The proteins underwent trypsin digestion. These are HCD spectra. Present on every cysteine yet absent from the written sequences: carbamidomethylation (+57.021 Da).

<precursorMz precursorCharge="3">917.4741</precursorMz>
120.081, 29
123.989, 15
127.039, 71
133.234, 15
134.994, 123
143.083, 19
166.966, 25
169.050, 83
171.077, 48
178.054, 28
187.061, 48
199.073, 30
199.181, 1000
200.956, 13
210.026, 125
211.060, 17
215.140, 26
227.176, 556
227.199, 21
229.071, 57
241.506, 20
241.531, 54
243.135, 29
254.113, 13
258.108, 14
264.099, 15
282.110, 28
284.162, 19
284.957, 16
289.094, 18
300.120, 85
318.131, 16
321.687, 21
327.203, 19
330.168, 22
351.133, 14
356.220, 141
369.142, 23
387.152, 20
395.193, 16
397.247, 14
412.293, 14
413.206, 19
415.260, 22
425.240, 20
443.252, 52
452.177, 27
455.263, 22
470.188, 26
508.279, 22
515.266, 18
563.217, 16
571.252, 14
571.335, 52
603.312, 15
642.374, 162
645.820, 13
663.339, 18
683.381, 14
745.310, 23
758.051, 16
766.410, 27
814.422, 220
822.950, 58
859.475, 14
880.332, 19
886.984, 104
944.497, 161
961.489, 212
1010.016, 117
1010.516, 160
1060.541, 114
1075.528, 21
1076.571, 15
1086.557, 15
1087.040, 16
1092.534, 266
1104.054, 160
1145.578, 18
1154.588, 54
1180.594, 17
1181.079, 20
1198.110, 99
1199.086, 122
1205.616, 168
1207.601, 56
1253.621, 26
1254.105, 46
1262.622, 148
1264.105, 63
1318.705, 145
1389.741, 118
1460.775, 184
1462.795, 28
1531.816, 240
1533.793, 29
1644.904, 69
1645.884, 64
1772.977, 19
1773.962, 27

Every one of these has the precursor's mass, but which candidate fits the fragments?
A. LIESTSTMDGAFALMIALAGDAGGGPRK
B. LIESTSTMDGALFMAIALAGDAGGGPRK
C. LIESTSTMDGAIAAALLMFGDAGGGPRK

Best fit: C
Number of matched b and y ions: 18 for A, 20 for B and 27 for C.

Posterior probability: 99%
Assigned peaks: a2 at 199.181, b2 at 227.176, y11 at 1092.534, y16 at 1531.816, y9 at 814.422, y10 at 961.489, y15 at 1460.775, y12 at 1205.616, y7 at 642.374, y20²⁺ at 944.497, y23²⁺ at 1104.054, y21²⁺ 13C at 1010.516, y26²⁺ at 1262.622, y13 at 1318.705, b3 at 356.220, y14 at 1389.741, y21²⁺ at 1010.016, y22²⁺ at 1060.541, y19²⁺ at 886.984, y25²⁺ at 1198.110, int EST-H2O at 300.120, y17 at 1644.904, y17²⁺ at 822.950, y24²⁺ at 1154.588, b4 at 443.252, y6 at 571.335, y26-NH3²⁺ at 1254.105, imm F at 120.081, int IE at 243.135, y16²⁺ at 766.410, y26-H2O²⁺ at 1253.621, int IE-CO at 215.140, int IES at 330.168, a4 at 415.260, y7²⁺ at 321.687, b4-H2O at 425.240, y19 at 1772.977, int AA at 143.083, int AIAA at 327.203, y24-H2O²⁺ at 1145.578, int EST at 318.131, y12²⁺ at 603.312